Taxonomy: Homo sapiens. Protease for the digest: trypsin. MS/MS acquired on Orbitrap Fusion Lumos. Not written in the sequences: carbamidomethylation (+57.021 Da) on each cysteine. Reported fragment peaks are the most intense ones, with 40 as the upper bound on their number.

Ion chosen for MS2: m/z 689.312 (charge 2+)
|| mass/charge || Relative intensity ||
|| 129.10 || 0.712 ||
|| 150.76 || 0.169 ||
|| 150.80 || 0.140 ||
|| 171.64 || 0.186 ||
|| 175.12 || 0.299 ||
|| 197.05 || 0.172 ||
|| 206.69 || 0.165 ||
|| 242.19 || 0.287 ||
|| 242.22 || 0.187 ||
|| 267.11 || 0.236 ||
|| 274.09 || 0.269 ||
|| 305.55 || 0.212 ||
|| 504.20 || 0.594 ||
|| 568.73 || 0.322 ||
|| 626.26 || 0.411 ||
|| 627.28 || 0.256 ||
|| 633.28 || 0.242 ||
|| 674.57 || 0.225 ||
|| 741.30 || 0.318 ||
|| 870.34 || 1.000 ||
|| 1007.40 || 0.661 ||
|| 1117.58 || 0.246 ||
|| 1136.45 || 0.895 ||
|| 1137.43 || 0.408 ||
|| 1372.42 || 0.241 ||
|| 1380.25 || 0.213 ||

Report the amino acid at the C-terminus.
R, arginine.

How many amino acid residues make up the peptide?
11 residues long.

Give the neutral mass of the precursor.
Mass (neutral) 1376.609 Da, computed as (m/z − 1.00728) × 2.

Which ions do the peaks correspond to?
175.12,y1
242.19,b2
267.11,int. EH
504.20,y8^2
568.73,y9^2
741.30,y6
870.34,y7
1007.40,y8
1136.45,y9

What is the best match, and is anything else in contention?
LKEHEDYCGAR
Certainty: almost certain, 99%

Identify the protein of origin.
TRAF-type zinc finger domain-containing protein 1 (TRAFD1, O14545), residues 102 to 112.